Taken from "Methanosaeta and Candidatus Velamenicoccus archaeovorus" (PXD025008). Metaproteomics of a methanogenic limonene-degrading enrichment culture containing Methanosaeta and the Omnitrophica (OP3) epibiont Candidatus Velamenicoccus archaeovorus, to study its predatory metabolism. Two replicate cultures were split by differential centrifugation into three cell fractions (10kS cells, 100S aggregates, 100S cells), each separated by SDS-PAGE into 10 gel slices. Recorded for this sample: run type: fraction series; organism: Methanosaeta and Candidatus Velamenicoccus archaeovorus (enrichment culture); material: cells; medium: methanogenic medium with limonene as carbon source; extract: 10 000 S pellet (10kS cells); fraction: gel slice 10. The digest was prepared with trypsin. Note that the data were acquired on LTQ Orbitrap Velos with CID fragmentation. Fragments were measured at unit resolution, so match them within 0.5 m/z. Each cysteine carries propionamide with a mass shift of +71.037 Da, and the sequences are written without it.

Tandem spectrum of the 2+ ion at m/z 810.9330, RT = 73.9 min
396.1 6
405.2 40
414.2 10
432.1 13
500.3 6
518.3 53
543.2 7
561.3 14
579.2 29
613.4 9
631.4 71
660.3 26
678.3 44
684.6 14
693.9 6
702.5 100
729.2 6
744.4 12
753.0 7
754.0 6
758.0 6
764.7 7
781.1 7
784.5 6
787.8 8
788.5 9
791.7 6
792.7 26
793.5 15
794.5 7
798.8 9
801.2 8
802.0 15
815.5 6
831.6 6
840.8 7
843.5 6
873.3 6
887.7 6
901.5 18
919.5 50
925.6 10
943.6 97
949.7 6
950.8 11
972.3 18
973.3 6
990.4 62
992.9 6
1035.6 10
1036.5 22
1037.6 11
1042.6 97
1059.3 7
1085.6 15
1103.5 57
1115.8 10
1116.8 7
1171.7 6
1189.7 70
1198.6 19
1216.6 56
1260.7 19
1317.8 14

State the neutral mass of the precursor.
1619.851 Da [(m/z − 1.00728) × 2].

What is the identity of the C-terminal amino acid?
The residue is arginine (R).

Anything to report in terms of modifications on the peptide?
Nope.

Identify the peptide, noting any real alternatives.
{"DTGSAFVQIALLTER": "99%"}

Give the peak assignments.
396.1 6 n/a
405.2 40 y3
414.2 10 b5-H2O
432.1 13 b5
500.3 6 y4-H2O
518.3 53 y4
543.2 7 n/a
561.3 14 b6-H2O
579.2 29 b6
613.4 9 y5-H2O
631.4 71 y5
660.3 26 b7-H2O
678.3 44 b7
684.6 14 n/a
693.9 6 y13-H2O 2+
702.5 100 y6
729.2 6 n/a
744.4 12 y14-H2O 2+
753.0 7 n/a
754.0 6 n/a
758.0 6 n/a
764.7 7 n/a
781.1 7 n/a
784.5 6 n/a
787.8 8 n/a
788.5 9 n/a
791.7 6 n/a
792.7 26 n/a
793.5 15 n/a
794.5 7 n/a
798.8 9 n/a
801.2 8 n/a
802.0 15 prec-H2O 2+
815.5 6 y7
831.6 6 n/a
840.8 7 n/a
843.5 6 n/a
873.3 6 n/a
887.7 6 n/a
901.5 18 b9-H2O
919.5 50 b9
925.6 10 n/a
943.6 97 y8
949.7 6 n/a
950.8 11 n/a
972.3 18 n/a
973.3 6 n/a
990.4 62 b10
992.9 6 n/a
1035.6 10 n/a
1036.5 22 n/a
1037.6 11 n/a
1042.6 97 y9
1059.3 7 n/a
1085.6 15 b11-H2O
1103.5 57 b11
1115.8 10 n/a
1116.8 7 n/a
1171.7 6 y10-H2O
1189.7 70 y10
1198.6 19 b12-H2O
1216.6 56 b12
1260.7 19 y11
1317.8 14 b13

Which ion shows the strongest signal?
m/z 702.5 represents y6, namely the last 6 residues (ALLTER), charge 1+.

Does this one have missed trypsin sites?
The peptide contains none.

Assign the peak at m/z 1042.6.
The peak at m/z 1042.6 comes from y9, that is, the last 9 residues (VQIALLTER), charge 1+.

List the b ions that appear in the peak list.
b5, b6, b7, b9, b10, b11, b12 and b13.